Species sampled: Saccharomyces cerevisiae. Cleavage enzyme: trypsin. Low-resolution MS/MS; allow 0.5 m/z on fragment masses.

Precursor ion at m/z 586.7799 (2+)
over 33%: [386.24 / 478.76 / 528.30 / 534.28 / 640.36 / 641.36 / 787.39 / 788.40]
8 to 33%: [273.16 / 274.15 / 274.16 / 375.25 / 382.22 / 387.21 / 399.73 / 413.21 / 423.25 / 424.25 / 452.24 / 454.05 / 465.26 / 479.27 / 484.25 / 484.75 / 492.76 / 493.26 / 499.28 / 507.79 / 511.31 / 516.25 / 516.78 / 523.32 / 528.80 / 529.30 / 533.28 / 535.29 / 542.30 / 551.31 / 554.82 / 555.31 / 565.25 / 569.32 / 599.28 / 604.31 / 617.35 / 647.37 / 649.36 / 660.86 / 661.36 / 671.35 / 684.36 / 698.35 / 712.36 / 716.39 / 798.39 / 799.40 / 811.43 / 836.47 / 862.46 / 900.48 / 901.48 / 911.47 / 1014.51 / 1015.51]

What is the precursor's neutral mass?
Computed: 1171.545 Da. Method: (m/z − 1.00728) × 2.

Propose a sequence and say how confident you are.
SANLM(ox)AGHWVA
Certainty: 0.99

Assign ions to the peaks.
  375.25 y3
  569.32 y5
  640.36 y6
  787.39 y7
  900.48 y8
  1014.51 y9
  507.79 y9++
  273.16 b3
  386.24 b4
  533.28 b5
  604.31 b6
  661.36 b7
  798.39 b8
  516.25 b5-NH3
  387.21 b4 isotope
  788.40 y7 isotope
  799.40 b8 isotope
  901.48 y8 isotope
  1015.51 y9 isotope

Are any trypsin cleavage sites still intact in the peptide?
Zero missed sites.